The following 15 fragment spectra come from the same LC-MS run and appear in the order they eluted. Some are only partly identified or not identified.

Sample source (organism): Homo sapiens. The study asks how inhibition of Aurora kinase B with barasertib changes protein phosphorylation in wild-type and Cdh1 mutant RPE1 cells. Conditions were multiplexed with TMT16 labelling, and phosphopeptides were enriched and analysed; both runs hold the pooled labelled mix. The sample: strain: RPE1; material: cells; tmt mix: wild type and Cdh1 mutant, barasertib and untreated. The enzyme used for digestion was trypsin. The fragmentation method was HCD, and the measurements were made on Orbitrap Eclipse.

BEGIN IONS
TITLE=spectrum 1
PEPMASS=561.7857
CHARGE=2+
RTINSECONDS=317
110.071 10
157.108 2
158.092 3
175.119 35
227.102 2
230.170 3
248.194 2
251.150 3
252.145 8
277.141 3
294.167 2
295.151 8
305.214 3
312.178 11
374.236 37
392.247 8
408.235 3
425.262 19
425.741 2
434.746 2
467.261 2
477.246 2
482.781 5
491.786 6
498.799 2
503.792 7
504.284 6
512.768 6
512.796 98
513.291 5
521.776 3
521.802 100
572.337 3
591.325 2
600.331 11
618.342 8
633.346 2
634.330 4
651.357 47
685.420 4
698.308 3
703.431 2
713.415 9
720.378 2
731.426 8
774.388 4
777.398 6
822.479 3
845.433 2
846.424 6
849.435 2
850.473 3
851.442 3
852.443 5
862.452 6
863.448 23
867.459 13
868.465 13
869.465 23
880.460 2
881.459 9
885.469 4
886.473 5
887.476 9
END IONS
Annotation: no ion series assigned
Top candidate: not identified
Precursor neutral mass: 1121.557 Da

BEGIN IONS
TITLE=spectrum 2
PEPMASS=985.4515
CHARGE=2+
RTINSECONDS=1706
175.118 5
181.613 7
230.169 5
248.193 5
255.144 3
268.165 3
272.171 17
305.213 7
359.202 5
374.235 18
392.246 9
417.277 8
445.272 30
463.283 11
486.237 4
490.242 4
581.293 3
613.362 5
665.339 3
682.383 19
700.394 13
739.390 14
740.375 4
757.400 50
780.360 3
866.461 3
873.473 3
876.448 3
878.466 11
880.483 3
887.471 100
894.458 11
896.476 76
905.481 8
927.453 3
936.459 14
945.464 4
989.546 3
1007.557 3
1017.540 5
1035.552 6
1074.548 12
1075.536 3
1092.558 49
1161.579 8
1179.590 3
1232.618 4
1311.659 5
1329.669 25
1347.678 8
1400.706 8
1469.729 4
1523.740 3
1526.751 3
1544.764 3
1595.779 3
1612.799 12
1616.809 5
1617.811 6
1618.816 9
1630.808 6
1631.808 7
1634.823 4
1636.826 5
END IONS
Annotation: 175.118 is y1, 272.171 is y2, 359.202 is y3, 490.242 is y4, 757.400 is y7, 894.458 is y8, 1092.558 is y10, 255.144 is y2-17, 739.390 is y7-18, 740.375 is y7-17, 876.448 is y8-18, 1074.548 is y10-18, 1075.536 is y10-17, 1161.579 is y11-98, 581.293 is y11-98(2+), 1232.618 is y12-98, 1329.669 is y13-98, 665.339 is y13-98(2+), 1400.706 is y14-98, 445.272 is b2-98, 613.362 is b4-98, 780.360 is b5-98, 936.459 is parent-98(2+), 268.165 is int. PGL, 486.237 is int. PGLMS, 305.213 is tag ion
Top candidate: [TMTpro]-S[Phospho]APAS[Phospho]PTHPGLMSPR (95%)
Modifications: a TMTpro tag on the N-terminus, phosphorylation on S1 and phosphorylation on S5; Chemical formula: C72[13C]7H131N21[15N]2O29P2S; Calculated mass: 1968.8855 Da; Backbone bonds with an ion: 7 of 14; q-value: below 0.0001; Precursor neutral mass: 1968.888 Da; Order not fixed by the main ion series: S1-S5, P6-T7, P9-L11

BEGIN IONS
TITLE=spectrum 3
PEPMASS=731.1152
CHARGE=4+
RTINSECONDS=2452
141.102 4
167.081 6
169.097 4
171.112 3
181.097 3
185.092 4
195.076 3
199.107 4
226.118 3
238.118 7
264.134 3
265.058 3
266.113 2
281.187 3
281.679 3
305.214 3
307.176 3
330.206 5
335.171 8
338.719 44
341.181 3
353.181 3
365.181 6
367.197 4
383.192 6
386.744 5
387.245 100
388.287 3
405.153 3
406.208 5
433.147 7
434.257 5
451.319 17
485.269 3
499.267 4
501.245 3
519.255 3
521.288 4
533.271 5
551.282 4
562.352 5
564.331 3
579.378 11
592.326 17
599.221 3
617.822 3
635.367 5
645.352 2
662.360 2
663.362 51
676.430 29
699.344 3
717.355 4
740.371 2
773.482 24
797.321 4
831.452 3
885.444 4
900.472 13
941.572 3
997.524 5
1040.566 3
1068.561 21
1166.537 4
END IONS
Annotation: 451.319 is y1, 579.378 is y2, 676.430 is y3, 338.719 is y3(2+), 773.482 is y4, 387.245 is y4(2+), 941.572 is y6, 434.257 is b1, 521.288 is b2, 592.326 is b3, 663.362 is b4, 831.452 is b6, 1166.537 is b9, 562.352 is y2-17, 281.679 is y2-17(2+), 330.206 is y3-17(2+), 645.352 is b4-18, 900.472 is b7-98, 997.524 is b8-98, 1068.561 is b9-98, 564.331 is a3, 635.367 is a4, 141.102 is int. AP-28, 167.081 is int. PS-18, 169.097 is int. AP, 171.112 is int. PT-28, 181.097 is int. PT-18, 185.092 is int. PS, 199.107 is int. PT, 226.118 is int. PQ, 265.058 is int. S[Phospho]P, 353.181 is int. PAPS, 367.197 is int. PTPA, 383.192 is int. PSPT, 433.147 is int. PAS[Phospho]P, 551.282 is int. PAPSPT, 305.214 is tag ion
Top candidate: [TMTpro]-ESAAPAS[Phospho]PAPS[Phospho]PAPSPTPAPPQK[TMTpro] (45%); or [TMTpro]-ESAAPAS[Phospho]PAPSPAPS[Phospho]PTPAPPQK[TMTpro] (35%); or [TMTpro]-ESAAPAS[Phospho]PAPSPAPSPT[Phospho]PAPPQK[TMTpro] (20%)
The site of the modification is ambiguous.
Precursor neutral mass: 2920.432 Da

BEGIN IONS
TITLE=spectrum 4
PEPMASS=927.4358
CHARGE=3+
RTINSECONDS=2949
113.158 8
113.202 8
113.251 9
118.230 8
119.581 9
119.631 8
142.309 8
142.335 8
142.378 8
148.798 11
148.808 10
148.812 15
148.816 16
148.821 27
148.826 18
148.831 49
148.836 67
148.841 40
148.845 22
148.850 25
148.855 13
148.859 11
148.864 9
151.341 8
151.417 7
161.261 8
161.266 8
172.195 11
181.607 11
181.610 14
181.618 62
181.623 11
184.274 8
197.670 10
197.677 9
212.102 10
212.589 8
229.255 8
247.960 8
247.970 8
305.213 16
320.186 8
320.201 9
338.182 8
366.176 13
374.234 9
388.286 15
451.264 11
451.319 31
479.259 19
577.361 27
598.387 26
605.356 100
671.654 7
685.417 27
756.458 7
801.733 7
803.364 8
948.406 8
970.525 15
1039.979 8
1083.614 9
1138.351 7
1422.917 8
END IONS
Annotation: no ion series assigned
Top candidate: unidentified
Precursor neutral mass: 2779.286 Da

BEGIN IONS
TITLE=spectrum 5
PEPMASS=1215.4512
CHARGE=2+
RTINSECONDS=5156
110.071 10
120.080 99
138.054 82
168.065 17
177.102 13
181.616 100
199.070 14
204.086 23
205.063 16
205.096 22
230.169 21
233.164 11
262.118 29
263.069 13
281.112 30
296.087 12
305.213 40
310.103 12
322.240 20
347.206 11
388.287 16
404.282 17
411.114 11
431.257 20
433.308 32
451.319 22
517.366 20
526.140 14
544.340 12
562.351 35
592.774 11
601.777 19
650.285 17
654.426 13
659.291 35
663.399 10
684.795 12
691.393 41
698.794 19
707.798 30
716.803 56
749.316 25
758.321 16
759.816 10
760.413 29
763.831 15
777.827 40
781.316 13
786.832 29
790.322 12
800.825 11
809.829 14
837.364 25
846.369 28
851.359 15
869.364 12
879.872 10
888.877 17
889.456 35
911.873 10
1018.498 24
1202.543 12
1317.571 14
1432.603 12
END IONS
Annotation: no ion series assigned
Top candidate: not identified
Precursor neutral mass: 2428.888 Da

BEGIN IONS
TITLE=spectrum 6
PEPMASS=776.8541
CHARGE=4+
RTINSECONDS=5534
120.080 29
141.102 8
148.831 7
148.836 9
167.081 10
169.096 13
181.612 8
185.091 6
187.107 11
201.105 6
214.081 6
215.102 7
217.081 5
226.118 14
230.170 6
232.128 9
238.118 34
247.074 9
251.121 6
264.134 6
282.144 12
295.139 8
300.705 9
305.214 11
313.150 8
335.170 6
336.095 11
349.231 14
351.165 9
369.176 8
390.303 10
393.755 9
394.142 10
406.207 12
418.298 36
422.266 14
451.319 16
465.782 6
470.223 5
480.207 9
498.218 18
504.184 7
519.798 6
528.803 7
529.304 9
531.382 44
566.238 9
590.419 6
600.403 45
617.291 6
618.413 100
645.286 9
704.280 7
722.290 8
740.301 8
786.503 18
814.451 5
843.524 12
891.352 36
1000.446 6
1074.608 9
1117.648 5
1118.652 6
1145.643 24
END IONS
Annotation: 232.128 is y2, 418.298 is b1, 531.382 is b2, 618.413 is b3, 786.503 is b5, 843.524 is b6, 1074.608 is b9, 1145.643 is b10, 215.102 is y2-17, 600.403 is b3-18, 390.303 is a1, 590.419 is a3, 1117.648 is a10, 141.102 is int. PA-28, 167.081 is int. SP-18, 169.096 is int. PA, 185.091 is int. SP, 217.081 is int. SE, 226.118 is int. PAG, 247.074 is int. MD, 264.134 is int. SPP-18, 282.144 is int. SPP, 313.150 is int. SPAG, 336.095 is int. PAS[Phospho], 369.176 is int. SSPP, 394.142 is int. FMD, 498.218 is int. PPSSE, 504.184 is int. PAS[Phospho]PA, 645.286 is int. PPSSEF, 120.080 is Imm-F, 305.214 is tag ion, 1118.652 is a10 M+1
Top candidate: [TMTpro]-LLSPAGSSGAPAS[Phospho]PAC[Carbamidomethyl]SSPPSSEFMDVN (30%); or [TMTpro]-LLSPAGSSGAPASPAC[Carbamidomethyl]SS[Phospho]PPSSEFMDVN (25%); or [TMTpro]-LLSPAGSSGAPASPAC[Carbamidomethyl]SSPPS[Phospho]SEFMDVN (15%); or [TMTpro]-LLSPAGSSGAPASPAC[Carbamidomethyl]SSPPSS[Phospho]EFMDVN (10%); or anything else (20%)
The site of the modification is ambiguous.
Precursor neutral mass: 3103.387 Da

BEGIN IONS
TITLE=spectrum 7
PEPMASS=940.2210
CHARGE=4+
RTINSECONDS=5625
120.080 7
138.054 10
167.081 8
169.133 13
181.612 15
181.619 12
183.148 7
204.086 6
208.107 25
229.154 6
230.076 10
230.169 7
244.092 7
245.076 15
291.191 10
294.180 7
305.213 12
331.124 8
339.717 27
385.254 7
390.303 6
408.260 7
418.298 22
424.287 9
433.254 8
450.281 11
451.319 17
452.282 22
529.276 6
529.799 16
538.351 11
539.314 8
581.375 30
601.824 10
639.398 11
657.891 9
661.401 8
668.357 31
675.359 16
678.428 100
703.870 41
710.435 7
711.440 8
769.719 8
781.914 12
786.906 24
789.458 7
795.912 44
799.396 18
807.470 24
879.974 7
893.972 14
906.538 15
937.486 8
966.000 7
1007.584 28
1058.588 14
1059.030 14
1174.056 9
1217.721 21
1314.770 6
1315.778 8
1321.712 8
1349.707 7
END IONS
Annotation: no ion series assigned
Top candidate: none found
Precursor neutral mass: 3756.855 Da

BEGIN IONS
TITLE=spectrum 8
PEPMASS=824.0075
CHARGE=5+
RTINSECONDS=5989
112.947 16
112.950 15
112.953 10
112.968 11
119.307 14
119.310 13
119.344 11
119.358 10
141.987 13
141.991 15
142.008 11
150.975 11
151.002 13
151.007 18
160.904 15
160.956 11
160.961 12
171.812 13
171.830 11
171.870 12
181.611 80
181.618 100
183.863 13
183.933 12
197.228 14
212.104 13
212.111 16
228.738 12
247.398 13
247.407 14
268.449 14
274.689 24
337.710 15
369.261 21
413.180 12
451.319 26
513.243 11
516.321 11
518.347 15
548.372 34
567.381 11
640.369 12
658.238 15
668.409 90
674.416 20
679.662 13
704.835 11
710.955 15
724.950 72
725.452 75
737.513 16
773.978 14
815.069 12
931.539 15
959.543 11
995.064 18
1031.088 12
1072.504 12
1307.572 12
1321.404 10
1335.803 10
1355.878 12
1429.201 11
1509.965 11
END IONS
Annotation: no ion series assigned
Top candidate: unassigned
Precursor neutral mass: 4115.001 Da

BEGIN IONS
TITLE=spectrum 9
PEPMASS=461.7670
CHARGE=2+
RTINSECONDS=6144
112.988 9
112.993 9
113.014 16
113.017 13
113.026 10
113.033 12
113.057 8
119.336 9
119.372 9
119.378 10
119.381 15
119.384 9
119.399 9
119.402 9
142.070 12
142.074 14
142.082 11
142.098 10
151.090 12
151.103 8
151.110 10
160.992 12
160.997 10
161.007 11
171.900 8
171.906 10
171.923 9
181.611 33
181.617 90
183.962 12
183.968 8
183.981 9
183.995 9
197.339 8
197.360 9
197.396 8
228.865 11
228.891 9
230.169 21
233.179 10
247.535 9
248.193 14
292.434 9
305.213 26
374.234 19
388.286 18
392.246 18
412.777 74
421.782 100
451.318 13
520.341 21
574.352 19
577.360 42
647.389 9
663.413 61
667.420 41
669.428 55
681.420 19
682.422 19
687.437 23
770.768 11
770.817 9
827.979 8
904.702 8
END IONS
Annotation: no ion series assigned
Top candidate: unknown
Precursor neutral mass: 921.519 Da

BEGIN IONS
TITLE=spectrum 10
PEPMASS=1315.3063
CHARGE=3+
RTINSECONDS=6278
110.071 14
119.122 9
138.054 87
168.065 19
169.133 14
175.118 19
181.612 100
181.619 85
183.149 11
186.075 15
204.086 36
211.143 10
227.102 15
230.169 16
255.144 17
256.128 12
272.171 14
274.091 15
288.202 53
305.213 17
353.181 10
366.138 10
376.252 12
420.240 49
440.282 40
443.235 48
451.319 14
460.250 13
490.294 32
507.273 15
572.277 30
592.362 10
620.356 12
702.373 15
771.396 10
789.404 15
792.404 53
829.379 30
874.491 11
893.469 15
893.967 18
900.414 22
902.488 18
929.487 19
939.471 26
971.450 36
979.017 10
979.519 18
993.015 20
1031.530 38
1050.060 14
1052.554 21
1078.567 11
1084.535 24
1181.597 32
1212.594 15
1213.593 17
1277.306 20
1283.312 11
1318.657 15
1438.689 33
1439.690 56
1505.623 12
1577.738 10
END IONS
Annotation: no ion series assigned
Top candidate: no peptide assigned
Precursor neutral mass: 3942.897 Da

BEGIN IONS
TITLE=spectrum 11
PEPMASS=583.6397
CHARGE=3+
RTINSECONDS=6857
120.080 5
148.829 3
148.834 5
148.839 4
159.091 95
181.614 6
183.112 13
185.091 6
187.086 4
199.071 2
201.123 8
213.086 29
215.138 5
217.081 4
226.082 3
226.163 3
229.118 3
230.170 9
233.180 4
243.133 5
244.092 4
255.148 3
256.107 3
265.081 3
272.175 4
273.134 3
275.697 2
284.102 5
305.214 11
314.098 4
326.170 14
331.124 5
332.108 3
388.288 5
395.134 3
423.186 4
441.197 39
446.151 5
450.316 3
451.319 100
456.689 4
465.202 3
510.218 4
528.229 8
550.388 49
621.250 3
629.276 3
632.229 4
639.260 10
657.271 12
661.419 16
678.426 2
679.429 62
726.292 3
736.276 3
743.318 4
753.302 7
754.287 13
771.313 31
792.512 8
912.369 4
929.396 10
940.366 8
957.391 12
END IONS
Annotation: no ion series assigned
Top candidate: unidentified
Precursor neutral mass: 1747.897 Da

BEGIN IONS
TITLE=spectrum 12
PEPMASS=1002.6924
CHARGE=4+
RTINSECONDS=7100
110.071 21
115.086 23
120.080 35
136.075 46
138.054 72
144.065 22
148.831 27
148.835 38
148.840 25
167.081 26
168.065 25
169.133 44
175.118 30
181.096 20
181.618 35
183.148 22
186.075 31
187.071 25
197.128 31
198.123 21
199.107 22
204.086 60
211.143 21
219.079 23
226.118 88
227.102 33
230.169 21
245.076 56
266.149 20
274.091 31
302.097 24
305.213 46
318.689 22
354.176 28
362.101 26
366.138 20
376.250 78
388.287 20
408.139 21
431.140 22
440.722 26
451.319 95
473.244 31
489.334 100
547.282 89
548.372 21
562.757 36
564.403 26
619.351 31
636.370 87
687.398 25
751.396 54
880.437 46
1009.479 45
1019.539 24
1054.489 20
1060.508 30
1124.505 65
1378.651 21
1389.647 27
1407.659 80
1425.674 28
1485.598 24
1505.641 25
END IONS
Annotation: 175.118 is y1, 547.282 is y5, 1505.641 is y13, 376.250 is b1, 489.334 is b2, 636.370 is b3, 751.396 is b4, 880.437 is b5, 1009.479 is b6, 1124.505 is b7, 1485.598 is b10, 1054.489 is y10-98, 1407.659 is y13-98, 687.398 is b4-64, 1060.508 is b7-64, 302.097 is int. DAD, 354.176 is int. PQQ, 362.101 is int. DMD, 408.139 is int. DEY, 431.140 is int. DADE, 120.080 is Imm-F, 136.075 is Imm-Y, 305.213 is tag ion
Top candidate: [TMTpro]-ALM[Oxidation]DEEDMDDVVDADEYLIPQQGFFSS[Phospho]PSTSR (70%); or [TMTpro]-ALM[Oxidation]DEEDMDDVVDADEYLIPQQGFFS[Phospho]SPSTSR (20%)
The site of the modification is ambiguous.
Precursor neutral mass: 4006.740 Da

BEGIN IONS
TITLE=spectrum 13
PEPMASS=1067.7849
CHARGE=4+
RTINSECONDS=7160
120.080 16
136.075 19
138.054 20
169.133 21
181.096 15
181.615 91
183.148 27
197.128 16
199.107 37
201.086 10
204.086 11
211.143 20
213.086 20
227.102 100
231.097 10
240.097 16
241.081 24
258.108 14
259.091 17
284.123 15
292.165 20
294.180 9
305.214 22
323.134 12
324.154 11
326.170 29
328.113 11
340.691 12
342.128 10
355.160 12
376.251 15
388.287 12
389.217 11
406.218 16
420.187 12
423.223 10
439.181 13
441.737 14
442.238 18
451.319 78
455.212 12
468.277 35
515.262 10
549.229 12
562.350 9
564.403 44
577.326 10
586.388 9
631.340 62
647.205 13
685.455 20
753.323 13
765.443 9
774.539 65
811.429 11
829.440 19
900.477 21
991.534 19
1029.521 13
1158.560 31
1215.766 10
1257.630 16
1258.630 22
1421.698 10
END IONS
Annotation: no ion series assigned
Top candidate: not identified
Precursor neutral mass: 4267.110 Da

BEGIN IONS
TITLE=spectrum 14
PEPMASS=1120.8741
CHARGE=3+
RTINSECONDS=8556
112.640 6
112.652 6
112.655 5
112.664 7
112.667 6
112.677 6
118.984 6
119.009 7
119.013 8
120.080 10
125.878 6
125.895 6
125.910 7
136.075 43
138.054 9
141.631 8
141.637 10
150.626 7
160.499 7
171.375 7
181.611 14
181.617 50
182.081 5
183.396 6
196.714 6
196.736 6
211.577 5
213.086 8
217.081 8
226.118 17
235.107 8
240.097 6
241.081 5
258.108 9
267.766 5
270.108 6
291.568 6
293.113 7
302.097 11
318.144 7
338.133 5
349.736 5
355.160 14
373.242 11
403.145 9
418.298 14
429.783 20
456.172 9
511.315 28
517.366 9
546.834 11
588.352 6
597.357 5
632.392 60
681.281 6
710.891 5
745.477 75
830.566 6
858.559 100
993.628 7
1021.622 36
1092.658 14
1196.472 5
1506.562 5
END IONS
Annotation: no ion series assigned
Top candidate: none found
Precursor neutral mass: 3359.600 Da

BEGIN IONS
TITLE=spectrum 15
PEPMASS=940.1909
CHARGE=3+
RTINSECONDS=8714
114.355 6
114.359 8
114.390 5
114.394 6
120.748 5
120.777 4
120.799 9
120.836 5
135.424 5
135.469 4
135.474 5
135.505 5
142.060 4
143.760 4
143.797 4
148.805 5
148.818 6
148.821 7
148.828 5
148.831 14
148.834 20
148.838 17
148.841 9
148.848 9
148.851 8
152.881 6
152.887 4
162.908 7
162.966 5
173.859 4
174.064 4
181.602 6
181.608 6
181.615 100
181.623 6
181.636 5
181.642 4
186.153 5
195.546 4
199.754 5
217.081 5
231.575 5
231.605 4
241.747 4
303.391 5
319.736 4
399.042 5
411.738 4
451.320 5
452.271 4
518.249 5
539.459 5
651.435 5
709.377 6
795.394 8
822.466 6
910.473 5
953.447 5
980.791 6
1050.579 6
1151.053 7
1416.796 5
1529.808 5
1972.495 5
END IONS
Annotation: no ion series assigned
Top candidate: unidentified
Precursor neutral mass: 2817.551 Da